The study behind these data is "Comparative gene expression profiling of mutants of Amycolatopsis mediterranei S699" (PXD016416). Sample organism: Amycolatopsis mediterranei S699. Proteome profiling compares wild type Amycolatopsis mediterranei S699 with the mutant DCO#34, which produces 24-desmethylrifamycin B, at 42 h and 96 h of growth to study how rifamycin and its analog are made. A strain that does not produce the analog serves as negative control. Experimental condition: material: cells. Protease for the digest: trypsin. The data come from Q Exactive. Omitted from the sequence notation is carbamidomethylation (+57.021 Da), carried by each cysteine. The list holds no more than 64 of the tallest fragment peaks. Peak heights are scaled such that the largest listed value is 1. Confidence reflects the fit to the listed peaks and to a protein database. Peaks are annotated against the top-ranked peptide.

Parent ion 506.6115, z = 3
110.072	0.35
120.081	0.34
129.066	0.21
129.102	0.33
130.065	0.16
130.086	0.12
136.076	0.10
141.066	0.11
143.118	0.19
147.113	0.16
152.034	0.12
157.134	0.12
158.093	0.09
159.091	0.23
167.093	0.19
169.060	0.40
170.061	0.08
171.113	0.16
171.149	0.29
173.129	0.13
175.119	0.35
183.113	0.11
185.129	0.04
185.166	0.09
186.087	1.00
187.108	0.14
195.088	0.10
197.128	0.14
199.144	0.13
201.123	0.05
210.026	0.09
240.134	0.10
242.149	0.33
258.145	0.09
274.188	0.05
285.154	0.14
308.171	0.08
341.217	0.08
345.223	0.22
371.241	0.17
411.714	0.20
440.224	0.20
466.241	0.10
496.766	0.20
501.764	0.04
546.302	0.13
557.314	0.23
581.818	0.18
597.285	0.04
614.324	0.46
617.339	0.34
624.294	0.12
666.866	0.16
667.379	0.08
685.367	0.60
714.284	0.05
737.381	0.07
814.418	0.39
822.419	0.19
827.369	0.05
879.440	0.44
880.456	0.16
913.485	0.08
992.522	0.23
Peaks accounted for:
175.119: y1
274.188: y2
345.223: y3
614.324: y6
685.367: y7
822.419: y8
411.714: y8++
879.440: y9
440.224: y9++
992.522: y10
496.766: y10++
546.302: y11++
581.818: y12++
617.339: y13++
666.866: y14++
186.087: b2
285.154: b3
169.060: b2-NH3
158.093: a2
129.066: int AG
143.118: int VA-CO
167.093: int GH-CO
171.113: int VA
195.088: int GH
242.149: int VAA
308.171: int LGH
341.217: int VAAV
110.072: Imm-H
Assignment: GQVAAVLGHAGPDAVR [confident, 99%]
Mods: none
Chemical formula: C65H108N22O20
Error: +1.1 ppm
Intensity explained: 60%
Protein match: 6-deoxyerythronolide-B synthase (RAM_03170, A0A9R0NR77)
Taxon: Amycolatopsis mediterranei
Measured neutral mass: 1516.813 Da